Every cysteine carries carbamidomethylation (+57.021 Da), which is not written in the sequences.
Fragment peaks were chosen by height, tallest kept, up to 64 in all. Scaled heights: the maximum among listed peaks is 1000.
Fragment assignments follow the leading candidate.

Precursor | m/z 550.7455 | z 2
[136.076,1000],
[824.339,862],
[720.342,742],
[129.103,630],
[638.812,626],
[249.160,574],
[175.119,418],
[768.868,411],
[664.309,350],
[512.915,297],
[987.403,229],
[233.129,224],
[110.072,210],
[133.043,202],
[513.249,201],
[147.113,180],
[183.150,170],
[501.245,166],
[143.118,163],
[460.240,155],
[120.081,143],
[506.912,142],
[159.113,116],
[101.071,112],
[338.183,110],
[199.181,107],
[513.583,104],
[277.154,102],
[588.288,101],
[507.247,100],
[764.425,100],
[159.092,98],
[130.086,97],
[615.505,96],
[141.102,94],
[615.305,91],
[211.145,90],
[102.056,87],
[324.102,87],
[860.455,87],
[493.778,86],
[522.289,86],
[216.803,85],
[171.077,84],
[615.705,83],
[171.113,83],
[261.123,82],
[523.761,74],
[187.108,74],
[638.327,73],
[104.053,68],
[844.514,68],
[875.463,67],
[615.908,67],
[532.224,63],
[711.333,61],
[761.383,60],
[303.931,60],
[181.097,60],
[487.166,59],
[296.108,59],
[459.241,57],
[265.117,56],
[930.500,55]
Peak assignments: 136.076: imm Y; 824.339: y5; 249.160: a2; 175.119: y1; 664.309: y4; 987.403: y6; 133.043: imm C(cam); 501.245: y3; 338.183: y2; 277.154: b2; 487.166: internal YCY
Ranked matches:
1. LYCYYYR: 99%
Modified residues: only the fixed ones | Formula: C53H69N11O13S | Explained intensity: 35% | Cleavages seen: 6 of 6 | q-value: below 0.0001 | Protein match: Protein O-glucosyltransferase 3 (Poglut3, G5E897) | Taxon: Mus musculus | Order taken from the database: none

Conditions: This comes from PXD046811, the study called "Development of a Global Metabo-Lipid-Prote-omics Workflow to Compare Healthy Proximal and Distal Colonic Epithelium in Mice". The sample was sourced from Mus musculus. Recorded for this sample: genotype: wild type; health: healthy. Proteolytic enzyme: trypsin. MS/MS on Q Exactive HF-X, fragmentation by HCD.